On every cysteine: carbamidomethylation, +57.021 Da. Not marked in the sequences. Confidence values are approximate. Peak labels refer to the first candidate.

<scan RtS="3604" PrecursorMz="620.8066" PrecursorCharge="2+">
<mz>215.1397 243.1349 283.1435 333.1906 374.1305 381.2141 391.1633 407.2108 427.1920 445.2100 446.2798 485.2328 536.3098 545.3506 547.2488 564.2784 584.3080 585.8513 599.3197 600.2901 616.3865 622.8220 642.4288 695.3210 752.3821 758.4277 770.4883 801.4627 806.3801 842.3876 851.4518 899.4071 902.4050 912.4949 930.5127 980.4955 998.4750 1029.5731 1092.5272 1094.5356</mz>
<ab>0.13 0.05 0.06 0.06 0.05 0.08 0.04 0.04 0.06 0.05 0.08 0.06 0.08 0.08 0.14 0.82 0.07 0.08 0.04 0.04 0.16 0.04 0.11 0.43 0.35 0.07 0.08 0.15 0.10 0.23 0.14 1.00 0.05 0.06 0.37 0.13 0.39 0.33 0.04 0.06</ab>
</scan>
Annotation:
564.2784	y4
695.3210	y5
842.3876	y6
899.4071	y7
998.4750	y8
243.1349	b2
547.2488	y4-NH3
1094.5356	y9-NH3
381.2141	b4-H2O
215.1397	a2
Proposed peptide: ELVGFMPYER, high
Formula: C57H85N13O16S

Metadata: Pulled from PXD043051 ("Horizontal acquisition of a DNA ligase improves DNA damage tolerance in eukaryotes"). Species of origin: Adineta vaga. Conditions of this sample: material: whole animal soluble protein extract. The protein sample was treated with trypsin for digestion. Measurements were performed with timsTOF Pro as the instrument.